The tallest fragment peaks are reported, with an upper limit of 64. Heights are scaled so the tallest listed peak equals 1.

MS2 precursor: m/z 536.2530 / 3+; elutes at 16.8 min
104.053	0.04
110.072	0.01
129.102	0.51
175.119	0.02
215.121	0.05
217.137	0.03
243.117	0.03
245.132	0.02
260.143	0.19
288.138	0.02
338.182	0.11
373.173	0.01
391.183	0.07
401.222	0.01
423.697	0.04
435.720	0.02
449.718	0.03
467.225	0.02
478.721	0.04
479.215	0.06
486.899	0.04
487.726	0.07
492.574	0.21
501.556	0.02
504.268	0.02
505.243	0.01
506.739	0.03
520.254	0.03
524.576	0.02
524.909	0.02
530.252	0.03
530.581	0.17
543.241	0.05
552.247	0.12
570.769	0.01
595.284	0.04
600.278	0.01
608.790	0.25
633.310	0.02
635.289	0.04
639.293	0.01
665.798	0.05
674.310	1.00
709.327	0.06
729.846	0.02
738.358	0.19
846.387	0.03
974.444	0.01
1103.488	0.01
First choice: MKMIEQHNQEYR - firm
Modified residues: none | Matched intensity: 81% | Precursor neutral mass: 1605.737 Da | Stretches of unproven order: none
Ion assignments:
104.053	0.04 [imm(M)]
110.072	0.01 [imm(H)]
129.102	0.51 [?]
175.119	0.02 [y(1)]
215.121	0.05 [?]
217.137	0.03 [internal MI-CO]
243.117	0.03 [b(2)-NH3]
245.132	0.02 [internal MI]
260.143	0.19 [b(2)]
288.138	0.02 [?]
338.182	0.11 [y(2)]
373.173	0.01 [b(3)-H2O]
391.183	0.07 [b(3)]
401.222	0.01 [?]
423.697	0.04 [y(6)++]
435.720	0.02 [?]
449.718	0.03 [b(7)++]
467.225	0.02 [y(3)]
478.721	0.04 [y(7)-H2O++]
479.215	0.06 [y(7)-NH3++]
486.899	0.04 [?]
487.726	0.07 [y(7)++]
492.574	0.21 [y(11)+++]
501.556	0.02 [?]
504.268	0.02 [b(4)]
505.243	0.01 [?]
506.739	0.03 [b(8)++]
520.254	0.03 [?]
524.576	0.02 [?]
524.909	0.02 [?]
530.252	0.03 [p-H2O+++]
530.581	0.17 [p-NH3+++]
543.241	0.05 [y(8)-H2O++]
552.247	0.12 [y(8)++]
570.769	0.01 [b(9)++]
595.284	0.04 [y(4)]
600.278	0.01 [y(9)-NH3++]
608.790	0.25 [y(9)++]
633.310	0.02 [b(5)]
635.289	0.04 [b(10)++]
639.293	0.01 [?]
665.798	0.05 [y(10)-NH3++]
674.310	1.00 [y(10)++]
709.327	0.06 [y(5)]
729.846	0.02 [y(11)-NH3++]
738.358	0.19 [y(11)++]
846.387	0.03 [y(6)]
974.444	0.01 [y(7)]
1103.488	0.01 [y(8)]

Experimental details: Conditions of this sample: run type: standard. Fragmentation = HCD. The sample consists of synthetic peptides.